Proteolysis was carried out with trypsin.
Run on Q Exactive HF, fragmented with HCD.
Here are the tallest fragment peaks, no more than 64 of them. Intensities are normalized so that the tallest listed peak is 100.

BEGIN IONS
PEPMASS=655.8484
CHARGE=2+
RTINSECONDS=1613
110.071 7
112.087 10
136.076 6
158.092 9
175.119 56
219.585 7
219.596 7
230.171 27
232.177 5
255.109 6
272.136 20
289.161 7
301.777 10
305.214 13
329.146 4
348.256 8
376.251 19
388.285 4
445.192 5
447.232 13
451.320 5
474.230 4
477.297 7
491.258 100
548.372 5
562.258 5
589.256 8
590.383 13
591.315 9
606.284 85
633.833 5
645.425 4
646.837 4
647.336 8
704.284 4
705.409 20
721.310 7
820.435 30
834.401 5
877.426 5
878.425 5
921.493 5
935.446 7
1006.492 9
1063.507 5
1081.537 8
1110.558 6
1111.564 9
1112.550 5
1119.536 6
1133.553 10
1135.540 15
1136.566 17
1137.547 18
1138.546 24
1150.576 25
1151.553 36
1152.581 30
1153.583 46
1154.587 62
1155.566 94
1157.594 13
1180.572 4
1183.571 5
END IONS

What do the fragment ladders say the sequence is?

Precursor m/z 655.8484, charge 2+, neutral mass 1309.682 Da.

y ladder, read from the C-terminal end, beginning with water plus a proton (19.018):
y1 175.119: +156.101 = R
y2 289.161: +114.042 = N
y4 491.258: +202.097 = a gap that could be A + M, or T + T
y5 606.284: +115.026 = D
y6 721.310: +115.026 = D
y7 834.401: +113.091 = L/I
y8 935.446: +101.045 = T
What is left from the last y ion to MH+: 375.24 = A with the terminal +304.21

The b series is read from the N-terminus and starts from a proton (1.007):
b1 376.251: +375.244 = A with the terminal +304.21
b2 477.297: +101.046 = T
b3 590.383: +113.086 = L/I
b4 705.409: +115.026 = D
b5 820.435: +115.026 = D
b6 921.493: +101.058 = T
b8 1136.566: +215.073 = a gap that could be N + T, or Q + S
Subtracting water and the last b ion from MH+: 156.11 = R

Across the two ladders, b 921.493 to the complement of y 289.161: 101.04 = T

The assignment is [TMTpro]-ATLDDTTNR, and calculation gives its mass as 1309.680 Da. The ladders do not distinguish L from I.

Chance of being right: 99%
Assignments: 112.09 (immonium R-NH3) | 158.09 (y1-NH3) | 175.12 (y1) | 272.14 (y2-NH3) | 289.16 (y2) | 305.21 (cleaved tag) | 348.26 (a1) | 376.25 (b1) | 445.19 (int. TLDD) | 474.23 (y4-NH3) | 477.30 (b2) | 491.26 (y4) | 589.26 (y5-NH3) | 590.38 (b3) | 606.28 (y5) | 646.84 (prec-H2O++) | 647.34 (prec-NH3++) | 704.28 (y6-NH3) | 705.41 (b4) | 721.31 (y6) | 820.44 (b5) | 834.40 (y7) | 921.49 (b6) | 935.45 (y8) | 1119.54 (b8-NH3) | 1136.57 (b8)